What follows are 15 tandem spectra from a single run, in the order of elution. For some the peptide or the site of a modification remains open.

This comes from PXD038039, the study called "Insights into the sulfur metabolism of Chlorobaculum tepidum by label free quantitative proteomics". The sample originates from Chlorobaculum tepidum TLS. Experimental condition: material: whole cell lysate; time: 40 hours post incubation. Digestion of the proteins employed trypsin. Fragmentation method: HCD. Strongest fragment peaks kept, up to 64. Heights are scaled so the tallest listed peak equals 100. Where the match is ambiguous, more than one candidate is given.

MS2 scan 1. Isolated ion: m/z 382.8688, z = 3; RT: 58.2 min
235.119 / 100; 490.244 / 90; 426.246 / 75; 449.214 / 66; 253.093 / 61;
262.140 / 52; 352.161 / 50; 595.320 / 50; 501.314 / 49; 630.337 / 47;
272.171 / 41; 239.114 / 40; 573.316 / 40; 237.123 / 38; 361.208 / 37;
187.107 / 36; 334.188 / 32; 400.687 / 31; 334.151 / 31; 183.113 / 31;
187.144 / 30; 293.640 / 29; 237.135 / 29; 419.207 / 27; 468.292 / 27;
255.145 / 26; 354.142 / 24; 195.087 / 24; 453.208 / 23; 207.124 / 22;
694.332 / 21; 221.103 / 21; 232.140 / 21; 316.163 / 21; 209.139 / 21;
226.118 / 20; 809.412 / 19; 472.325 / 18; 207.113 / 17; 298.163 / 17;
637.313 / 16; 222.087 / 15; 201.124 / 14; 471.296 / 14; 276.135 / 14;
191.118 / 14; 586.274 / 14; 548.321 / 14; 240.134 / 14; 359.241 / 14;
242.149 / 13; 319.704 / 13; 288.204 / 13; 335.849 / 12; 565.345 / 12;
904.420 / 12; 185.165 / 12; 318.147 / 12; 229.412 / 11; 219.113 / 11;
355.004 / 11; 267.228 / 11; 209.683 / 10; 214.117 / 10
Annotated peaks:
y2	262.140
y5	595.320
y3	361.208
b2-H2O	183.113
b4	453.208
b6-H2O(2+)	316.163
y7	809.412
y5(2+)	298.163
b2	201.124
Call: VTHDVPHVDK (confidence 0.75)

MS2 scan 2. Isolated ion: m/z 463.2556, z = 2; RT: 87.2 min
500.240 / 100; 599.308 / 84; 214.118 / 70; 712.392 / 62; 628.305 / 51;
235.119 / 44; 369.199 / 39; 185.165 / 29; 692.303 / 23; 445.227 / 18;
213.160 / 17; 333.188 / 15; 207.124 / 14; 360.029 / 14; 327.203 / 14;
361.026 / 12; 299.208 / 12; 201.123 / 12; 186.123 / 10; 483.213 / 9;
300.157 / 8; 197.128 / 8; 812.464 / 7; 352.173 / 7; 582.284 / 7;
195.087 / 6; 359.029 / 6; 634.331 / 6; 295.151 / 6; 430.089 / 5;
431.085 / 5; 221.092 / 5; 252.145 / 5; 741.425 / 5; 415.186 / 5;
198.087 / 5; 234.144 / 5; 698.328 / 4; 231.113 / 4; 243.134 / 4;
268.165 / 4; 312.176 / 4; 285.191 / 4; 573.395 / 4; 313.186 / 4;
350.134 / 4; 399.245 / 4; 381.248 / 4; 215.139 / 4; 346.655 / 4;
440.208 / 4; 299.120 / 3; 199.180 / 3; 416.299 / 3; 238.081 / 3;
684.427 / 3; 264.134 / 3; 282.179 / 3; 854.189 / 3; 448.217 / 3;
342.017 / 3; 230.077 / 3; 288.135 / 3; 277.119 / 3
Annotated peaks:
y4	500.240
y5	599.308
b3	214.118
y6	712.392
y3	369.199
int. VL-CO	185.165
int. VL	213.160
b4	327.203
a4	299.208
a3	186.123
y4-NH3	483.213
y5(2+)	300.157
y3-NH3	352.173
y5-NH3	582.284
int. GH	195.087
y2-NH3	295.151
y2	312.176
Call: GGVLVMGHR (confidence 0.99)
Precursor mass error: +0.3 ppm | Stretches of unproven order: G1-V3, H8-R9

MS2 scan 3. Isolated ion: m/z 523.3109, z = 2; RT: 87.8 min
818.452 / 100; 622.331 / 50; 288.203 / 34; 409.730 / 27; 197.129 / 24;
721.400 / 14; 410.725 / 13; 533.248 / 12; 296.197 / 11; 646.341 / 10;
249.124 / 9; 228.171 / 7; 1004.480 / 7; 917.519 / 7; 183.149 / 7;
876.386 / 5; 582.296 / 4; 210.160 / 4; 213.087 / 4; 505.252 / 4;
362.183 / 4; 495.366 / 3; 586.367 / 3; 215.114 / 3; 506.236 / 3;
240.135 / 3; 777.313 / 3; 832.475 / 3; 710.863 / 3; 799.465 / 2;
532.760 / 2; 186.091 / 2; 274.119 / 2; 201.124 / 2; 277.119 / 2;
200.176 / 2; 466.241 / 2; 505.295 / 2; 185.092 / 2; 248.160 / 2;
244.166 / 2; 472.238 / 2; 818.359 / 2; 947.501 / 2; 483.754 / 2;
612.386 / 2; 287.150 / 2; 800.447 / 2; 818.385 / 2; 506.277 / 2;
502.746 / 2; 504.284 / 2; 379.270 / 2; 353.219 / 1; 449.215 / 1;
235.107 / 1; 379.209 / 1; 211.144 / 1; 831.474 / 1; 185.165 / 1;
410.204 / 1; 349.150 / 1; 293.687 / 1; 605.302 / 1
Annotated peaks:
y8	818.452
y6	622.331
y8(2+)	409.730
int. VP	197.129
y7	721.400
int. VPV	296.197
b2	228.171
y9	917.519
b2-H2O	210.160
y5-H2O	505.252
y3-NH3	362.183
y2-NH3	215.114
y5-NH3	506.236
a2	200.176
y4	466.241
y8-H2O	800.447
int. PVVG	353.219
y4-NH3	449.215
int. SF	235.107
y3	379.209
b2-NH3	211.144
int. GSFG	349.150
y6-NH3	605.302
Call: KVPVVGSFGR (confidence 0.99)
Precursor mass error: -0.7 ppm | Stretches of unproven order: V5-G6, F8-R10

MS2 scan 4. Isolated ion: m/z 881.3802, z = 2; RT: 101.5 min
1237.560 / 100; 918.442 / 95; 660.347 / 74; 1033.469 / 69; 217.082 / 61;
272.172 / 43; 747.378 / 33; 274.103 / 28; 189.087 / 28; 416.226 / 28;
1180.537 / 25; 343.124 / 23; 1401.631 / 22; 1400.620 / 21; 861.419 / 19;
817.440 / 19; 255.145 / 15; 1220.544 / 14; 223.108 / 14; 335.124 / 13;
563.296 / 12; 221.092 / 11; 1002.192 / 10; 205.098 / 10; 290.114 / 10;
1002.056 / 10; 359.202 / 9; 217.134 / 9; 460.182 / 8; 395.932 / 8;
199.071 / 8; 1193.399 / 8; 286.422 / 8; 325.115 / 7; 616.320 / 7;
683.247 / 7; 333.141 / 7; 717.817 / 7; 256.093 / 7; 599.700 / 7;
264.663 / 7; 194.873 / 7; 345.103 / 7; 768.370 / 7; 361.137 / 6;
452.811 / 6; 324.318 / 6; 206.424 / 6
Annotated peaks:
y12	1237.560
y9	918.442
y6	660.347
y10	1033.469
b2	217.082
y2	272.172
y7	747.378
b3	274.103
a2	189.087
y4	416.226
y11	1180.537
b4-H2O	343.124
y13 13C	1401.631
y13	1400.620
y8	861.419
y2-NH3	255.145
y5	563.296
int. YG	221.092
int. GF	205.098
y3	359.202
b2-H2O	199.071
a4	333.141
b3-H2O	256.093
b4	361.137
Call: SEGSYGFN[Deamidated]GNSPFGSPR selected as M+1 (confidence 0.90)
Stretches of unproven order: S1-E2, P16-R17

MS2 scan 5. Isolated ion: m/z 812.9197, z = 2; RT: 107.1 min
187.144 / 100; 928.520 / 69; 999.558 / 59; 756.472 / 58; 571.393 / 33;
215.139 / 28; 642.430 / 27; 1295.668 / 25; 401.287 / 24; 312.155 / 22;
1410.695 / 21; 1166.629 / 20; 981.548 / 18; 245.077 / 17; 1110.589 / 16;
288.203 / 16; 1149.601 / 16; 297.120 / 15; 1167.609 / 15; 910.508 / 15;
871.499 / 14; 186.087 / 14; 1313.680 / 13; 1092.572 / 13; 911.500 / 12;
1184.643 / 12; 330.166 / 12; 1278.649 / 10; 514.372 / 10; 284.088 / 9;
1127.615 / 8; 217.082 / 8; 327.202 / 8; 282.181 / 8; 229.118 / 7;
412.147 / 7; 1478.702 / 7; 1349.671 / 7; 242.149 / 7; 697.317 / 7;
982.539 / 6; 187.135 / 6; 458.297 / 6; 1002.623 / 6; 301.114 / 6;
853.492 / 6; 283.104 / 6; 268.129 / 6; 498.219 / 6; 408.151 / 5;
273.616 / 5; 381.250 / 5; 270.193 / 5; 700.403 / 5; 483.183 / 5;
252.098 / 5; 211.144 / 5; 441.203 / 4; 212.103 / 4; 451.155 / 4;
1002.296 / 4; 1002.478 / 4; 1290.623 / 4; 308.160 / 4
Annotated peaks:
a2	187.144
y9	928.520
y10	999.558
y7	756.472
y5	571.393
b2	215.139
y6	642.430
y13-H2O	1295.668
y3	401.287
b3	312.155
y14	1410.695
y12-H2O	1166.629
y10-H2O	981.548
y11-NH3	1110.589
y2	288.203
y12-NH3	1167.609
y9-H2O	910.508
y8	871.499
int. GQ	186.087
y13	1313.680
y9-NH3	911.500
y12	1184.643
y4	514.372
int. D[Dehydrated]EG	284.088
y11	1127.615
int. D[Dehydrated]EGQ	412.147
int. AGL	242.149
b7	697.317
y10-NH3	982.539
int. DNA	301.114
y8-H2O	853.492
b5	498.219
y2-H2O	270.193
Call: TLD[Dehydrated]EGQAGDNAGLLLR (confidence 0.45); alternatively TLDE[Dehydrated]GQAGDNAGLLLR (confidence 0.40)

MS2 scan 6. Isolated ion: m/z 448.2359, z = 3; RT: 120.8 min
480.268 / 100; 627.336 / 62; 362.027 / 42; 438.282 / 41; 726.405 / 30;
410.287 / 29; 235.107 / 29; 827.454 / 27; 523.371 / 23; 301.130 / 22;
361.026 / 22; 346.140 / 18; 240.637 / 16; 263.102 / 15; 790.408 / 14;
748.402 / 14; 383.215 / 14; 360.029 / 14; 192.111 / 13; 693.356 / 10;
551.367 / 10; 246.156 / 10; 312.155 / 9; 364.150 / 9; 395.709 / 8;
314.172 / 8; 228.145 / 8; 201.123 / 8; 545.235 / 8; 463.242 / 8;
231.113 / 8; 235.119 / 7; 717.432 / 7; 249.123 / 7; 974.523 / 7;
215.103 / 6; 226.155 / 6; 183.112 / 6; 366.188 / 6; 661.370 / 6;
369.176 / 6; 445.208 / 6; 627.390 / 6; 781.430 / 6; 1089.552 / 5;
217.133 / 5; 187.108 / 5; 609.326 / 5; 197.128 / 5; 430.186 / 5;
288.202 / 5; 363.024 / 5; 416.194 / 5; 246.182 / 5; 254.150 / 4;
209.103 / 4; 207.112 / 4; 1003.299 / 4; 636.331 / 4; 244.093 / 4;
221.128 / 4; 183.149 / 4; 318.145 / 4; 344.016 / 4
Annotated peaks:
y4	480.268
y5	627.336
y6	726.405
y7	827.454
int. DFT-H2O	346.140
y4(2+)	240.637
y3	383.215
y3(2+)	192.111
y2	246.156
int. PVD	312.155
int. DFT	364.150
y5(2+)	314.172
y2-H2O	228.145
y4-NH3	463.242
y8	974.523
a3	226.155
y3-NH3	366.188
b4	369.176
y9	1089.552
b3	254.150
Call: GPVDFTVFPHAR (confidence 0.99)
Precursor mass error: +2.2 ppm | Stretches of unproven order: G1-V3, A11-R12

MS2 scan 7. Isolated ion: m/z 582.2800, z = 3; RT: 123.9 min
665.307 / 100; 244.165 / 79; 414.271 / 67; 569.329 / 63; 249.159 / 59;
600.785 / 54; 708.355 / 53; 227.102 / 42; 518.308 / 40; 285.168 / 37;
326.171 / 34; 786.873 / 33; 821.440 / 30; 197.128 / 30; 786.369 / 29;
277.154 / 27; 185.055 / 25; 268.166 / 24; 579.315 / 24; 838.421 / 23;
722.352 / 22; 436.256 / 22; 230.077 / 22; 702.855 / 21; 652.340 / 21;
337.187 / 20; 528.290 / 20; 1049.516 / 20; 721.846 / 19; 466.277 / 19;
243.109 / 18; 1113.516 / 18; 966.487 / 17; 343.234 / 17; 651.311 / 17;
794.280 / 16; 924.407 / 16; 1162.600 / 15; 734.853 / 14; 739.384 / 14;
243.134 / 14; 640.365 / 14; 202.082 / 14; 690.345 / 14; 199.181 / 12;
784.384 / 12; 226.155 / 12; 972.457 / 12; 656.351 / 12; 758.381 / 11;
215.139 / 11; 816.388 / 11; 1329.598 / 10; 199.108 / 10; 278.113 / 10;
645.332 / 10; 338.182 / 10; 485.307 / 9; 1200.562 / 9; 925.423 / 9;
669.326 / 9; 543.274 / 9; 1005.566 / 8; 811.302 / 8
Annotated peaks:
y5	708.355
y6	821.440
y4	579.315
b2	230.077
b7-NH3	794.280
a2	202.082
y5-H2O	690.345
y12(2+)	758.381
y10(2+)	645.332
y8	1005.566
b7	811.302
Call: DNPEHM[Oxidation]ALLETW[Dioxidation]LK (confidence 0.35)

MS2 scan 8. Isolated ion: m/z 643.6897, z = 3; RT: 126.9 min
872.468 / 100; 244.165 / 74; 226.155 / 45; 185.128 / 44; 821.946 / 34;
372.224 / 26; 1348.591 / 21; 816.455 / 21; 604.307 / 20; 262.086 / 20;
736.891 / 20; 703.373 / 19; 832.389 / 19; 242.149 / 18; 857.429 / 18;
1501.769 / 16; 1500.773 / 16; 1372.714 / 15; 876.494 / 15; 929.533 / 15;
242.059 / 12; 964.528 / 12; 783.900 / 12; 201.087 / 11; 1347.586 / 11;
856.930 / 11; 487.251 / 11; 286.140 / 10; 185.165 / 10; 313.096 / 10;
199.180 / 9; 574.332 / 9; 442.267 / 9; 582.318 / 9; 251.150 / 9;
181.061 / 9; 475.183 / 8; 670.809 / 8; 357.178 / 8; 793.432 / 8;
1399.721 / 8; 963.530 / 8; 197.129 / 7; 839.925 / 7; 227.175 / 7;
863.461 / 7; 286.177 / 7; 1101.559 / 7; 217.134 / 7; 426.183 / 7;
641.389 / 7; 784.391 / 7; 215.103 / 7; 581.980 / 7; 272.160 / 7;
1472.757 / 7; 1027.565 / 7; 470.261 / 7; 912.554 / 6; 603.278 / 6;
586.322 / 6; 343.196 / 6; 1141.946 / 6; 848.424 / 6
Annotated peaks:
y2	244.165
y2-H2O	226.155
y8	816.455
y7	703.373
y9	929.533
Call: ADAAELIEKGIITGGMIPK selected as M+2 (confidence 0.60)

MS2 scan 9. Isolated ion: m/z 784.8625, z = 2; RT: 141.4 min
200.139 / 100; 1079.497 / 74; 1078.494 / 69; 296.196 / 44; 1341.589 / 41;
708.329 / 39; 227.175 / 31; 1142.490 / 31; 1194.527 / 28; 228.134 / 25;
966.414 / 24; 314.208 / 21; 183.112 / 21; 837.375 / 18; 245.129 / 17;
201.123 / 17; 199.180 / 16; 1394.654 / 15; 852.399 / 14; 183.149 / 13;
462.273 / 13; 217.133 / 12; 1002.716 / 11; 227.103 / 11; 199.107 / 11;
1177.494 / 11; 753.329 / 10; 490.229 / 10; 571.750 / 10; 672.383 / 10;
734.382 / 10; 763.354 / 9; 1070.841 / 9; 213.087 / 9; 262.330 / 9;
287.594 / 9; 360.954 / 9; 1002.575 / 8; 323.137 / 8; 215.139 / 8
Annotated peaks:
a2	200.139
y9	1079.497
y11	1341.589
y10	1194.527
b2	228.134
y8	966.414
y7	837.375
y10-NH3	1177.494
b4	490.229
Call: NIFDLEEPNQSLQ + a sodium ion in place of a proton (+21.982 Da) (site open) (confidence 0.35)

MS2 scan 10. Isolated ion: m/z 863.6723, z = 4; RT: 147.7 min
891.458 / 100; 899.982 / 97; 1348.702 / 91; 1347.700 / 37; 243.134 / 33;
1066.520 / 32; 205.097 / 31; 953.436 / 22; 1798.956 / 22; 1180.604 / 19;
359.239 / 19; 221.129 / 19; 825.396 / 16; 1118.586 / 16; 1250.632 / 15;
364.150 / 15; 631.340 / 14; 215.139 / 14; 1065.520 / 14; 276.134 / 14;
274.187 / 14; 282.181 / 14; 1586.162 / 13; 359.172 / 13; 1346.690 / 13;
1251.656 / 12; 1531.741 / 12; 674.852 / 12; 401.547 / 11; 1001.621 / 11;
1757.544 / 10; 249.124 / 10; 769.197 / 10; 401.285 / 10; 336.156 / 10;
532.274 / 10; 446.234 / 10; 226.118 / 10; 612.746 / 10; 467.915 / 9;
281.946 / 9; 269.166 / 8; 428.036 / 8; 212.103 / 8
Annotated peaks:
y7	891.458
a2	221.129
y10	1118.586
y22-H2O(2+)	1250.632
b3	364.150
y5	631.340
y2	274.187
b2	249.124
a3	336.156
y4	532.274
y7(2+)	446.234
Call: TFDVGYSYAGKEHLYPQTFQGAVPYVEEVR selected as M+1 (confidence 0.60)

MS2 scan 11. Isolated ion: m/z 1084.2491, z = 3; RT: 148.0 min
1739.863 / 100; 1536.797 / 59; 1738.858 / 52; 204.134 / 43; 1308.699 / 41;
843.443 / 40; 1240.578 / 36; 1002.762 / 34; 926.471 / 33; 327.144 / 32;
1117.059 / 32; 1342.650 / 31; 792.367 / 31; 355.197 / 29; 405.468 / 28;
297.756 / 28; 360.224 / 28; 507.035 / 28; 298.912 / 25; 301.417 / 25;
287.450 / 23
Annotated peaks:
b16 13C	1739.863
b14	1536.797
b16	1738.858
y2	204.134
b8	926.471
b21-H2O(2+)	1117.059
int. PEK	355.197
y4	360.224
Call: IDQNGERIPLTIADSDPEKGTITIIAQGVGK selected as M+1 (confidence 0.60)

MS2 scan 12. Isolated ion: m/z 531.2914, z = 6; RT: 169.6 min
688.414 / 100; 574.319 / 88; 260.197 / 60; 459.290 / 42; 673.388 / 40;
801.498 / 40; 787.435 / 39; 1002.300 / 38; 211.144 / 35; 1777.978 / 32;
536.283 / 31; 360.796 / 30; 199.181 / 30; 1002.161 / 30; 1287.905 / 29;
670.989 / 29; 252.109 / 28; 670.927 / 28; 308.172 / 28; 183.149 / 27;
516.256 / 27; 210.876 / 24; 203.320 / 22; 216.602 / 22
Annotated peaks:
b6	688.414
y5	574.319
y2	260.197
y4	459.290
y6	673.388
b7	801.498
y7	787.435
int. PL	211.144
a2	199.181
int. NH	252.109
int. PL-CO	183.149
Call: ILNHPLIPLVHHGM[Oxidation]VGKFNNFNVDAQLK selected as M+1 (confidence 0.85)
Stretches of unproven order: I1-L6, P8-F21, A25-Q26, L27-K28

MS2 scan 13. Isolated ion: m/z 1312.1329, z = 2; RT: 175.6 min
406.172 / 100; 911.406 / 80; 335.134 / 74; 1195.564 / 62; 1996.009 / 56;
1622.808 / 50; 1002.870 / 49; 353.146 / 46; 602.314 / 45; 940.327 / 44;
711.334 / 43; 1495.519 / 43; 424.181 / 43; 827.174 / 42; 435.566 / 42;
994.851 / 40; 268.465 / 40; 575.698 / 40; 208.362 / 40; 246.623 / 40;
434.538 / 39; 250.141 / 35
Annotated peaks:
y8	911.406
y11	1195.564
b4-H2O	353.146
y6	711.334
b5-H2O	424.181
Call: EPGSAGEPLYLDVVNAVAESYQEGK selected as M+1 (confidence 0.60)

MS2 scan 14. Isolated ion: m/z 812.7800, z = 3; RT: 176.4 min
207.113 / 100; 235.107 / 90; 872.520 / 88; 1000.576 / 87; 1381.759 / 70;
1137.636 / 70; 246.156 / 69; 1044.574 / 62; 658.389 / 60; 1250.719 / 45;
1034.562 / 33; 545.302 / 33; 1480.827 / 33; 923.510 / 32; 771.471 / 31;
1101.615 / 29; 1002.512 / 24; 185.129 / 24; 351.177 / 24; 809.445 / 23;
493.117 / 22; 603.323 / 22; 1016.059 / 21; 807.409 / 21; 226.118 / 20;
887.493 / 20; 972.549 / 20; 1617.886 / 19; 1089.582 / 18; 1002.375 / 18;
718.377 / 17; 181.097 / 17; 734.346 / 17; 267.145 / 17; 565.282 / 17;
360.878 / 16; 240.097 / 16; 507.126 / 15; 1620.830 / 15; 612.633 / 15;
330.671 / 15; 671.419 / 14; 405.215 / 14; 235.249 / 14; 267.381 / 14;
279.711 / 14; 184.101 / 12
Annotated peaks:
a2	207.113
b2	235.107
y8	872.520
y9	1000.576
y12	1381.759
y10	1137.636
y2	246.156
y19(2+)	1044.574
y6	658.389
y11	1250.719
y5	545.302
y13	1480.827
y7	771.471
int. AL	185.129
int. NHV	351.177
y14(2+)	809.445
y18(2+)	1016.059
y17(2+)	972.549
y14	1617.886
b13(2+)	718.377
b4	405.215
Call: YALGSVLNHVMLHQTIIGLEAR selected as M+1 (confidence 0.99)
Stretches of unproven order: Y1-A2, V6-N8, G18-E20, A21-R22

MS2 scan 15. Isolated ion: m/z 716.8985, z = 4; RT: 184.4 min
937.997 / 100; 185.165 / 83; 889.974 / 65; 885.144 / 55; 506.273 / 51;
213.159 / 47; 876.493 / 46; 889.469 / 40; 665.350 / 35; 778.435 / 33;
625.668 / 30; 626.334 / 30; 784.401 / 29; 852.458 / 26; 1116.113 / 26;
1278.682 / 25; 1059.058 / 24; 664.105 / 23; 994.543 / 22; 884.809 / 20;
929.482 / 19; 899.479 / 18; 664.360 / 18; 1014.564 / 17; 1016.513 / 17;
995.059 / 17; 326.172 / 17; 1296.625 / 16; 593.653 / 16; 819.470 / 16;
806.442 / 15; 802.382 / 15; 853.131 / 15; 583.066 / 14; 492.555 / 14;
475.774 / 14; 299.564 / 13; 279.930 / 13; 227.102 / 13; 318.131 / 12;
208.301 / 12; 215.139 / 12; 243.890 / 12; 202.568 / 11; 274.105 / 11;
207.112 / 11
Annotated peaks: no ion series assigned
Call: no confident match